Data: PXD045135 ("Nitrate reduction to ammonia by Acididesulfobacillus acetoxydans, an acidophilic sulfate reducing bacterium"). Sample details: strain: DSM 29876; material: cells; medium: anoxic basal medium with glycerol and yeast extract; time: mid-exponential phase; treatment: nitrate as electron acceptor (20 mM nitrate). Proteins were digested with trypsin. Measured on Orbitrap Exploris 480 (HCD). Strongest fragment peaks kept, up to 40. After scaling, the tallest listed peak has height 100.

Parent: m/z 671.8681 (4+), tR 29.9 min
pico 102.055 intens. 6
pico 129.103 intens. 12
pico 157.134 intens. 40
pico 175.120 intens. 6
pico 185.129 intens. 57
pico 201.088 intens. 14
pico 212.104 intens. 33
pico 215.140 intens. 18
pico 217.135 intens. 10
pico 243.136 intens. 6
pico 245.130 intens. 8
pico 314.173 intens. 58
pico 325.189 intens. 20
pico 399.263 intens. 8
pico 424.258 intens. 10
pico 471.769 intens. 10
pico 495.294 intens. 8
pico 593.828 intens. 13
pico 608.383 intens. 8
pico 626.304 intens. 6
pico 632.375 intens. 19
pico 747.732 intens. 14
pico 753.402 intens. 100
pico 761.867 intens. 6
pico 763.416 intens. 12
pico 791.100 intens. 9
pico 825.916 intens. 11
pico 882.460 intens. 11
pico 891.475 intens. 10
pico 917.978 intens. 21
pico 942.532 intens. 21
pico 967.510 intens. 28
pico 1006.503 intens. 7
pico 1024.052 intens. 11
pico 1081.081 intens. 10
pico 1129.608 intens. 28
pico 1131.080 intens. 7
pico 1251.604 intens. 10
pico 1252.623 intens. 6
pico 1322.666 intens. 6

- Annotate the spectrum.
  - 175.120: y1
- 632.375: y5
- 763.416: y6
- 891.475: y7
- 1006.503: y8
- 1251.604: y11
- 626.304: y11^2+
- 761.867: y14^2+
- 825.916: y15^2+
- 882.460: y16^2+
- 917.978: y17^2+
- 967.510: y18^2+
- 1024.052: y19^2+
- 1081.081: y20^2+
- 1129.608: y21^2+
- 753.402: y21^3+
- 791.100: y22^3+
- 185.129: b2
- 314.173: b3
- 157.134: a2
- 201.088: AE internal
- 212.104: PN internal
- 215.140: EI-CO internal
- 243.136: EI internal
- 325.189: IPN internal
- 424.258: PNIV internal
- 495.294: PNIVA internal
- 608.383: PNIVAL internal
- 102.055: E immonium

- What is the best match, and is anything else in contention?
  LAEIPNIVALKEAAGSTDQMSELKR (prob. 99%)